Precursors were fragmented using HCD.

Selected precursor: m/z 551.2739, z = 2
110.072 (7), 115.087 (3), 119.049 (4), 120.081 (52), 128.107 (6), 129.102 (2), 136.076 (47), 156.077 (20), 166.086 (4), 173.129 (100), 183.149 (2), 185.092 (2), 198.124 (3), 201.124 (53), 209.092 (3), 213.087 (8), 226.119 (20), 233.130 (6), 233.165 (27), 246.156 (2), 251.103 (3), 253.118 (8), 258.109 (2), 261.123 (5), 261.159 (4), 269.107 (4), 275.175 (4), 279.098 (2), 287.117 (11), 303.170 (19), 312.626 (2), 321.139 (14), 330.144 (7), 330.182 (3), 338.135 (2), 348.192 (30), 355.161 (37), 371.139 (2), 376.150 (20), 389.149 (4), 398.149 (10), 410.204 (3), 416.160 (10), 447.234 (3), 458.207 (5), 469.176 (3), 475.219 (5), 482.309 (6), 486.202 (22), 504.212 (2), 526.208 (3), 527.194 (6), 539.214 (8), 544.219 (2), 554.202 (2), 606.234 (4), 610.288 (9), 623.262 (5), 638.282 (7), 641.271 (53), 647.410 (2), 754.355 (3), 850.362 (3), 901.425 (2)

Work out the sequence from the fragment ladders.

The neutral mass is 1100.533 Da for the 2+ precursor at m/z 551.2739.

y ions in order from the C-terminus, measured from water plus a proton (19.018):
y1 156.077: +137.059 = H
y2 287.117: +131.040 = M
y3 416.160: +129.043 = E
y4 544.219: +128.059 = Q
y5 641.271: +97.052 = P
y6 754.355: +113.084 = L/I
y7 901.425: +147.070 = F
Last y -> MH+ (whole peptide): 200.12 = possibly L/I + S, or T + V

b ladder, read from the N-terminal end, beginning with a proton (1.007):
b2 201.124: +200.117 = possibly L/I + S, or T + V
b3 348.192: +147.068 = F

These singly charged ions give only part of the sequence: [200.117]FLPQEMH. L = Leu or Ile.

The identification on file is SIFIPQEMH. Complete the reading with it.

200.117 Da is SI, whose residues add up to 200.116.
Total: 1100.532 Da calculated, 1100.533 Da from the precursor.

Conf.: 99%
Peak identities:
  156.077 y(1)
  287.117 y(2)
  416.160 y(3)
  544.219 y(4)
  641.271 y(5)
  321.139 y(5)^2
  754.355 y(6)
  901.425 y(7)
  201.124 b(2)
  348.192 b(3)
  269.107 y(2)-H2O
  398.149 y(3)-H2O
  526.208 y(4)-H2O
  527.194 y(4)-NH3
  623.262 y(5)-H2O
  312.626 y(5)-NH3^2
  330.182 b(3)-H2O
  173.129 a(2)
  198.124 internal PQ-CO
  226.119 internal PQ
  233.165 internal IF-CO
  258.109 internal QE
  261.159 internal IF
  355.161 internal PQE
  371.139 internal QEM-H2O
  389.149 internal QEM
  486.202 internal PQEM
  110.072 imm. H
  120.081 imm. F